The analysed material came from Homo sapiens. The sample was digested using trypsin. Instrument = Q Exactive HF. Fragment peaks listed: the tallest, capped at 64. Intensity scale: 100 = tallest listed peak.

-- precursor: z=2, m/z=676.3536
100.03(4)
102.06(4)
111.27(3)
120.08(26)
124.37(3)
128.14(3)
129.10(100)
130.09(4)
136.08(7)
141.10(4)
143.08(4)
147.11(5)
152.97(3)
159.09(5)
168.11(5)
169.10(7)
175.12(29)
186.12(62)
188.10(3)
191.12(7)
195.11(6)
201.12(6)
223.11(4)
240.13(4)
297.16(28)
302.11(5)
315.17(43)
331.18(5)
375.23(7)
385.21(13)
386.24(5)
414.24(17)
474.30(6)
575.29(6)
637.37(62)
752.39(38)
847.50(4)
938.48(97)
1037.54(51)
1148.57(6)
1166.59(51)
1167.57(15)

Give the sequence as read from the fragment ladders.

From precursor m/z 676.3536 and charge 2+, the neutral mass comes to 1350.693 Da.

y ions read from the C-terminal end; the starting point is water plus a proton (19.018):
y1 175.12: +156.10 = R
y3 375.23: +200.11 = perhaps L/I + S, or T + V (order unknown)
y4 474.30: +99.07 = V
y5 637.37: +163.07 = Y
y6 752.39: +115.02 = D
y7 938.48: +186.09 = W
y8 1037.54: +99.06 = V
y9 1166.59: +129.05 = E
Step from the final y ion to the whole peptide (MH+): 185.11 = perhaps G + K (order unknown)

Stepping through the b ions from the N-terminus, beginning from a proton (1.007):
b2 186.12: +185.11 = perhaps G + K (order unknown)
b3 315.17: +129.05 = E
b4 414.24: +99.07 = V

The steps fix <185.11>EVWDYV<200.11>R, where a mass stands for residues that they leave open.

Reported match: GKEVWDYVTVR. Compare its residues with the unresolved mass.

- GK: calculated 185.116, observed 185.11
- TV: calculated 200.116, observed 200.11
The whole peptide comes to 1350.693 Da, against 1350.693 measured.

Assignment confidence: very strong
Ions assigned: 102.06: imm(E), 136.08: imm(Y), 159.09: imm(W), 168.11: b2-H2O, 169.10: b2-NH3, 175.12: y1, 186.12: b2, 201.12: int(VT), 297.16: b3-H2O, 302.11: int(WD), 315.17: b3, 375.23: y3, 386.24: a4, 414.24: b4, 474.30: y4, 575.29: y9-NH3²⁺, 637.37: y5, 752.39: y6, 938.48: y7, 1037.54: y8, 1148.57: y9-H2O, 1166.59: y9